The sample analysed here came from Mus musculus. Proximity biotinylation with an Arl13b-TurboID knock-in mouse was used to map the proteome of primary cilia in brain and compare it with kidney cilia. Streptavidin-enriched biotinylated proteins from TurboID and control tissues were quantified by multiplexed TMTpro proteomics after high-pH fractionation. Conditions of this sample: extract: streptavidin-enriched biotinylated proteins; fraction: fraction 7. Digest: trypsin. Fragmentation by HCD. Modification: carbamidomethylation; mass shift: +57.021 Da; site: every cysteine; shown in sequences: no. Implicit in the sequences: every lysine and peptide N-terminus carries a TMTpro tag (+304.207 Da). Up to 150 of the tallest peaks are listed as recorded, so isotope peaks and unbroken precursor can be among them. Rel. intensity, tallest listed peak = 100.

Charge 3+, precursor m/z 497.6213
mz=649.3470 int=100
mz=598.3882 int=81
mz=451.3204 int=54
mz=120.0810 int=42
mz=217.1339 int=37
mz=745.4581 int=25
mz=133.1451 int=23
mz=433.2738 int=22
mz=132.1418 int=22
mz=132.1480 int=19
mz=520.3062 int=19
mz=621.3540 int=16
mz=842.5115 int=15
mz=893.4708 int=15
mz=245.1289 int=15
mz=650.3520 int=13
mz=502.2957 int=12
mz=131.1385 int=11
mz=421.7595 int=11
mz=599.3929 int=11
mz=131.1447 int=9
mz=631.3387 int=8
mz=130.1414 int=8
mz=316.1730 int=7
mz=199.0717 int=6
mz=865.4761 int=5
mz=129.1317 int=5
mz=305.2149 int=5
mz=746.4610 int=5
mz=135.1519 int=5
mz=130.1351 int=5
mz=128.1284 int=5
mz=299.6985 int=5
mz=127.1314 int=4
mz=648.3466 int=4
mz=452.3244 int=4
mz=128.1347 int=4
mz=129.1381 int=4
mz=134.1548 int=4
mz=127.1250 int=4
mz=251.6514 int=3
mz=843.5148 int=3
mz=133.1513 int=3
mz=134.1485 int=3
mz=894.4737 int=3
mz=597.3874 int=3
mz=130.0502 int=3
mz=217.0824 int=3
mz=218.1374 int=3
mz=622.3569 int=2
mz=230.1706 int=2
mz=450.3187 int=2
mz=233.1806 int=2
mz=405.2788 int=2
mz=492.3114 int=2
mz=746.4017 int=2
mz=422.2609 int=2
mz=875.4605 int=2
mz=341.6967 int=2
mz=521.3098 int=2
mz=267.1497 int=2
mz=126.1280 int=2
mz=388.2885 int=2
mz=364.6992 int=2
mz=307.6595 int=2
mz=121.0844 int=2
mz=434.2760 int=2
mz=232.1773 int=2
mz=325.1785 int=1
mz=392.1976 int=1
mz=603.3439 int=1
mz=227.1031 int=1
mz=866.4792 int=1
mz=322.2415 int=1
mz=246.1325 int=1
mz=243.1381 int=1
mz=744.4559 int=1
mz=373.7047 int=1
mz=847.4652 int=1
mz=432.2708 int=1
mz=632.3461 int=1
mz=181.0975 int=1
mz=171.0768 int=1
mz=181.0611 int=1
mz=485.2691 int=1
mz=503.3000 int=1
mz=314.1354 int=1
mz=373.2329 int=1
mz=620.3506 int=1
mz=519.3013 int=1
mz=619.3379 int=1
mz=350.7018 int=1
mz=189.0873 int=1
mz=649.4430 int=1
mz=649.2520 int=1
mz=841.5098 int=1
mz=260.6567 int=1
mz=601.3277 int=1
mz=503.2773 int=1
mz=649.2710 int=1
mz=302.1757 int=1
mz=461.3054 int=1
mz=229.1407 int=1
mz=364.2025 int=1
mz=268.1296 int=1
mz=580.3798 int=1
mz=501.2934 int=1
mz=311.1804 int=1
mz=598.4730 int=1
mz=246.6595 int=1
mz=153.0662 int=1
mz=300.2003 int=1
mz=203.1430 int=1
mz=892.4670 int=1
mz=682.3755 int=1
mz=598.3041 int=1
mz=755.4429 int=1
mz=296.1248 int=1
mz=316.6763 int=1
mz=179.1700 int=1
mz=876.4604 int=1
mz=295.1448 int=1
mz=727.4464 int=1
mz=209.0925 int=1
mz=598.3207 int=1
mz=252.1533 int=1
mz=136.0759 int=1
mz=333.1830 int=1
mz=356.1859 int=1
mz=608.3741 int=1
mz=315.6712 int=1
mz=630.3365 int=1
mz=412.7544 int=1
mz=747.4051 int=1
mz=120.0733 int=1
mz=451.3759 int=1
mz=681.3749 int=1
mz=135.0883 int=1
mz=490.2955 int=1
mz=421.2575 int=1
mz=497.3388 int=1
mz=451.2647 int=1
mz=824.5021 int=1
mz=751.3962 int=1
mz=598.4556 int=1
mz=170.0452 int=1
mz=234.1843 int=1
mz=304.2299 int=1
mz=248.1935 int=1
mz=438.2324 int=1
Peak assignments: 451.3204 y1, 598.3882 y2, 299.6985 y2(2+), 745.4581 y3, 373.2329 y3(2+), 842.5115 y4, 421.7595 y4(2+), 433.2738 b1, 520.3062 b2, 649.3470 b3, 746.4017 b4, 893.4708 b5, 580.3798 y2-H2O, 727.4464 y3-H2O, 824.5021 y4-H2O, 502.2957 b2-H2O, 503.2773 b2-NH3, 631.3387 b3-H2O, 875.4605 b5-H2O, 405.2788 a1, 492.3114 a2, 621.3540 a3, 865.4761 a5, 189.0873 int(SE-CO), 199.0717 int(SE-H2O), 209.0925 int(EP-H2O), 217.0824 int(SE), 217.1339 int(PF-CO), 227.1031 int(EP), 245.1289 int(PF), 267.1497 int(FF-CO), 295.1448 int(FF), 296.1248 int(SEP-H2O), 314.1354 int(SEP), 392.1976 int(PFF), 120.0810 imm F, 305.2149 cleaved tag, 126.1280 reporter, 127.1250 reporter, 127.1314 reporter, 128.1284 reporter, 128.1347 reporter, 129.1317 reporter, 129.1381 reporter, 130.1351 reporter, 130.1414 reporter, 131.1385 reporter, 131.1447 reporter, 132.1418 reporter, 132.1480 reporter, 133.1451 reporter, 133.1513 reporter, 134.1485 reporter, 134.1548 reporter, 135.1519 reporter, 121.0844 imm F 13C, 218.1374 int(PF-CO) 13C, 246.1325 int(PF) 13C, 300.2003 y2(2+) 13C, 422.2609 y4(2+) 13C, 434.2760 b1 13C, 452.3244 y1 13C, 503.3000 b2-H2O 13C, 521.3098 b2 13C, 599.3929 y2 13C, 622.3569 a3 13C, 632.3461 b3-H2O 13C, 650.3520 b3 13C, 746.4610 y3 13C, 747.4051 b4 13C, 843.5148 y4 13C, 866.4792 a5 13C, 876.4604 b5-H2O 13C, 894.4737 b5 13C
Interpretation: QSEPFFK
Reliability: 99%
PTMs: only the fixed ones
Monoisotopic mass: 1489.8426 Da
Bond coverage: 6 of 6
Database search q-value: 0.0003
Residues whose order the peaks leave open: none